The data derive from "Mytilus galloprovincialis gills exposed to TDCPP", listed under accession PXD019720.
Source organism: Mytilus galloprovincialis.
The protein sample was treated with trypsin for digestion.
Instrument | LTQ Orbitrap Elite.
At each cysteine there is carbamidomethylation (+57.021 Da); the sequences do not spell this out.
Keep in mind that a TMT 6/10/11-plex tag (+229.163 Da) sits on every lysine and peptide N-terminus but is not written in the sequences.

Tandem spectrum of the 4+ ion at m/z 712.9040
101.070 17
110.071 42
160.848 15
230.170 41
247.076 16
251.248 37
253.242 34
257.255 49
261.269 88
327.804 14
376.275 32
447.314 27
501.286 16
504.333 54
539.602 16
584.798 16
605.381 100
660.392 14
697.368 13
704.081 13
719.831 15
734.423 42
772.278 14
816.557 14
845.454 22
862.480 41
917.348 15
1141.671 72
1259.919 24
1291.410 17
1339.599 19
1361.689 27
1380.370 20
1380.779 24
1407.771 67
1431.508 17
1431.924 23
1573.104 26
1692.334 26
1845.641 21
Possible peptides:
1. RLEAELVTHEPAIQAVQETGAK 90%
PTMs: only the fixed ones
Molecular formula: C119[13C]8H212N32[15N]2O39
Calculated monoisotopic mass: 2847.5860 Da
Explained intensity: 46%
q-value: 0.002
Protein match: Spectrin alpha (MGAL_10B045158, A0A8B6D810)
Location: 1765-1786
Species: Mytilus galloprovincialis
Precursor neutral mass: 2847.587 Da
Fragment ions:
ion	m/z
Imm-Q	101.070
Imm-H	110.071
whole tag	230.170
y1	376.275
y2	447.314
y3	504.333
y4	605.381
y5	734.423
y6-NH3	845.454
y6	862.480
b8	1141.671
b10	1407.771